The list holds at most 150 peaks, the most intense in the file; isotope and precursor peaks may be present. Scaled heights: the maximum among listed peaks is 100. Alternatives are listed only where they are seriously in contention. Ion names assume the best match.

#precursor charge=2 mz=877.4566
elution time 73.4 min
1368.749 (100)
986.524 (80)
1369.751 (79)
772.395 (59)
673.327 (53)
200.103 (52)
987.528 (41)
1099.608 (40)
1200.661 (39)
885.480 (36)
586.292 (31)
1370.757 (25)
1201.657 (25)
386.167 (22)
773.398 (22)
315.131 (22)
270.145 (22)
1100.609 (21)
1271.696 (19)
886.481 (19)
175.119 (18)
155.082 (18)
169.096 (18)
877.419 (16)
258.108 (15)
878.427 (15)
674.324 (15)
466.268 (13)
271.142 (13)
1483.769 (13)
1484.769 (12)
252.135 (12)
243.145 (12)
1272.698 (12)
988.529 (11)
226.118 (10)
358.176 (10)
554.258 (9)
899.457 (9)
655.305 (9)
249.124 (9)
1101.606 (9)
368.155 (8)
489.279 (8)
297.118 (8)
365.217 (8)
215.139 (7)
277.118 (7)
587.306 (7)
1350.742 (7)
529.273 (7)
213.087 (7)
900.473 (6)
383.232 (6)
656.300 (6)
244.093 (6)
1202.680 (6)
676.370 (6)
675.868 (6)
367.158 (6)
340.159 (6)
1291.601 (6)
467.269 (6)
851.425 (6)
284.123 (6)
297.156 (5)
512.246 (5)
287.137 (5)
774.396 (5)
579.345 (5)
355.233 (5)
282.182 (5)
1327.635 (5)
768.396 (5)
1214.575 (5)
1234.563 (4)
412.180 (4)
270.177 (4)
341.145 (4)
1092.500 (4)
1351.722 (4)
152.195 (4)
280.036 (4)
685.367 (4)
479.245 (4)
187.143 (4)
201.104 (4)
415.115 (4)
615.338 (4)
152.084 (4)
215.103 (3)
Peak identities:
y1 +R: 175.119
y4 +PQE: 529.273
y5 +G: 586.292
y6 +S: 673.327
y7 +V: 772.395
y8 +I: 885.480
y9 +T: 986.524
y10 +L: 1099.608
y11 +T: 1200.661
y12 +A: 1271.696
y13 +P: 1368.749
y14 +D: 1483.769
b3 +AGA: 200.103
b4 +A: 271.142
b5 +D: 386.167
b7 +PA: 554.258
b8 +T: 655.305
b9 +L: 768.396
y2-NH3: 287.137
y4-NH3: 512.246
y6-NH3: 656.300
y13-H2O: 1350.742
y13-NH3: 1351.722
y13-H2O^2: 675.868
y13-NH3^2: 676.370
b5-H2O: 368.155
b10-H2O: 851.425
a4: 243.145
int. GP: 155.082
int. PA: 169.096
int. TL-CO: 187.143
int. DP: 213.087
int. TL: 215.139
int. PQ: 226.118
int. PAT-H2O: 252.135
int. QE: 258.108
int. PAT: 270.145
int. ADP: 284.123
int. GAAD: 315.131
int. PATL: 383.232
int. GPQE: 412.180
b3 M+1: 201.104
y6 M+1: 674.324
y7 M+1: 773.398
y7 M+2: 774.396
y8 M+1: 886.481
y9 M+1: 987.528
y9 M+2: 988.529
y10 M+1: 1100.609
y10 M+2: 1101.606
y11 M+1: 1201.657
y12 M+1: 1272.698
y13 M+1: 1369.751
y13 M+2: 1370.757
y14 M+1: 1484.769
Best match: AGAADPATLTIVSGPQER, near certain, 99%
Mods: none; Elemental formula: C74H124N22O27; Precursor mass error: -1.1 ppm; Matched intensity: 83%; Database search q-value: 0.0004; Source protein: Cytochrome c (Rmet_4636, Q1LEC8); Precursor neutral mass: 1752.899 Da; Peptide ends: one end was not made by the enzyme

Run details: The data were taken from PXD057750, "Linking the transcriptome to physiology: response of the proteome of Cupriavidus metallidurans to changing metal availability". The sample under study is from Cupriavidus metallidurans CH34. The protein sample was treated with trypsin for digestion. Instrument = Orbitrap Exploris 480; fragmentation = HCD.